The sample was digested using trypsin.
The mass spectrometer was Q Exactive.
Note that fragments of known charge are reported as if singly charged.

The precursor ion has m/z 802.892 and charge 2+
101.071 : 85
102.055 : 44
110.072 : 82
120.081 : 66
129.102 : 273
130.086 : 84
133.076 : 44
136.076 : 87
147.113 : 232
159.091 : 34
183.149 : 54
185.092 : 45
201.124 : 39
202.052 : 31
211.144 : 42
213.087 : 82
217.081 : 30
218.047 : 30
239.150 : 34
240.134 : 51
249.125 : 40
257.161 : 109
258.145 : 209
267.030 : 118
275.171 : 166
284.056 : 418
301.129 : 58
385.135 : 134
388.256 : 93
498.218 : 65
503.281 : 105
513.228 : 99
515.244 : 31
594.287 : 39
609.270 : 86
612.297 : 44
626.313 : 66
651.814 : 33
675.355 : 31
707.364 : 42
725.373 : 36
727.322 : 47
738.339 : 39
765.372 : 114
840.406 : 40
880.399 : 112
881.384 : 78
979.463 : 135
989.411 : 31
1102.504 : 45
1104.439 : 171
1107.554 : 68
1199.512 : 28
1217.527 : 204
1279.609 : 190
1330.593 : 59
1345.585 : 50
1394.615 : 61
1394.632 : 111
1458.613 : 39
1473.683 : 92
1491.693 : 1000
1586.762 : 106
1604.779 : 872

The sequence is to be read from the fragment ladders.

The precursor at m/z 802.892, charge 2+, has a neutral mass of 1603.769 Da.

y ions: C-terminus first, starting mass water plus a proton (19.018):
y1 147.113: +128.095 = K
y2 275.171: +128.058 = Q
y3 388.256: +113.085 = L/I
y4 503.281: +115.025 = D
y6 765.372: +262.091 = possibly D + F, or M + M
y7 880.399: +115.027 = D
y8 979.463: +99.064 = V
y9 1107.554: +128.091 = K
y11 1279.609: +172.055 = possibly D + G
y12 1394.632: +115.023 = D
y13 1491.693: +97.061 = P
From the last y ion up to MH+: 113.08 = L/I

b ladder, starting at 1.007 for a proton, read from the N-terminus:
b2 211.144: +210.137 = possibly L/I + P
b? 498.218: +287.074 = an unread stretch
b? 626.313: +128.095 = K
b? 725.373: +99.060 = V
b? 840.406: +115.033 = D
b? 1102.504: +262.098 = possibly D + F, or M + M
b? 1217.527: +115.023 = D
b? 1330.593: +113.066 = L/I
Delta mass, final b ion to full peptide (MH+ minus water): 256.17 = possibly K + K, or K + Q

These steps get as far as LPD[172.055]KVD[262.098]DLQK, leaving the gaps open. L is written for L/I.

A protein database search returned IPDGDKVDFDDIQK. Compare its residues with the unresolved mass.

Gap 172.055 -> GD (172.048)
Gap 262.098 -> FD (262.095)
Its calculated mass is 1603.773 Da, and the precursor gives 1603.769.

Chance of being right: 0.99
Matched peaks: 1491.693 y13, 1604.779 p, 129.102 y1-H2O, 147.113 y1, 258.145 y2-NH3, 1217.527 b11, 1279.609 y11, 275.171 y2, 979.463 y8, 385.135 int PDGD, 765.372 y6, 880.399 y7, 1394.632 y12, 257.161 y2-H2O, 503.281 y4, 513.228 int PDGDK, 388.256 y3, 1473.683 y13-H2O, 609.270 b11²⁺, 101.071 imm Q, 130.086 y1-NH3, 213.087 int PD, 1107.554 y9, 120.081 imm F, 626.313 b6, 498.218 b5, 1330.593 b12, 183.149 a2, 1102.504 b10, 185.092 int PD-CO, 612.297 int PDGDKV, 707.364 b7-H2O, 211.144 b2, 840.406 b8, 725.373 b7, 1199.512 b11-H2O